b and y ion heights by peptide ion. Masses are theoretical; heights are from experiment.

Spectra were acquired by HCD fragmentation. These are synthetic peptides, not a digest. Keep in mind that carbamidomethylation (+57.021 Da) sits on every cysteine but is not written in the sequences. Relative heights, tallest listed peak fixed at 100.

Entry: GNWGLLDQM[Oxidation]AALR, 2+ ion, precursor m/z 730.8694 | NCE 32
[172.072,10] "b(2)"
[175.119,20] "y(1)"
[288.203,14] "y(2)"
[358.151,10] "b(3)"
[359.240,17] "y(3)"
[415.172,19] "b(4)"
[430.277,21] "y(4)"
[467.245,2] "y(8)^2+"
[523.787,2] "y(9)^2+"
[528.257,9] "b(5)"
[577.313,15] "y(5)"
[645.337,9] "y(11)^2+"
[705.371,40] "y(6)"
[820.398,86] "y(7)"
[933.482,100] "y(8)"
[1046.566,32] "y(9)"
[1103.588,72] "y(10)"
[1289.667,5] "y(11)"

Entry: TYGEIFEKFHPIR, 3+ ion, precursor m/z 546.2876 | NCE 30
[175.119,16] "y(1)"
[193.132,2] "y(3)^2+"
[261.661,14] "y(4)^2+"
[265.118,8] "b(2)"
[288.203,2] "y(2)"
[322.140,5] "b(3)"
[335.195,15] "y(5)^2+"
[385.256,100] "y(3)"
[451.182,9] "b(4)"
[522.315,42] "y(4)"
[564.266,3] "b(5)"
[626.803,6] "b(10)^2+"
[669.383,35] "y(5)"
[675.330,5] "b(11)^2+"
[968.472,14] "b(8)"
[1115.541,15] "b(9)"

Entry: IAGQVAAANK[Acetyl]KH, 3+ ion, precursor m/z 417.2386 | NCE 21
[156.077,4] "y(1)"
[185.128,20] "b(2)"
[355.701,1] "y(6)^2+"
[370.208,1] "b(4)"
[391.219,5] "y(7)^2+"
[440.754,11] "y(8)^2+"
[469.277,1] "b(5)"
[504.783,3] "y(9)^2+"
[533.294,99] "y(10)^2+"
[568.320,3] "y(4)"
[568.812,100] "y(11)^2+"
[639.357,5] "y(5)"
[710.394,8] "y(6)"
[781.432,10] "y(7)"
[880.500,4] "y(8)"

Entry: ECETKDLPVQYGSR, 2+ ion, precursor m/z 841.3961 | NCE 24
[290.081,15] "b(2)"
[319.172,18] "y(3)"
[419.123,12] "b(3)"
[482.236,12] "y(4)"
[520.171,9] "b(4)"
[581.814,9] "y(10)^2+"
[610.294,9] "y(5)"
[632.338,12] "y(11)^2+"
[696.859,12] "y(12)^2+"
[763.293,32] "b(6)"
[776.875,26] "y(13)^2+"
[806.416,100] "y(7)"
[876.377,38] "b(7)"
[919.500,35] "y(8)"
[1034.526,59] "y(9)"
[1162.621,26] "y(10)"
[1263.669,21] "y(11)"
[1363.620,9] "b(11)"

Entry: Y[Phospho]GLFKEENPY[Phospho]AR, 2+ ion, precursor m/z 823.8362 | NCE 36
[175.119,66] "y(1)"
[301.058,57] "b(2)"
[414.142,56] "b(3)"
[543.734,32] "y(8)^2+"
[586.238,100] "y(4)"
[617.269,23] "y(9)^2+"
[700.281,56] "y(5)"
[829.324,42] "y(6)"
[958.367,55] "y(7)"
[1061.434,11] "b(8)"
[1086.462,58] "y(8)"
[1233.530,14] "y(9)"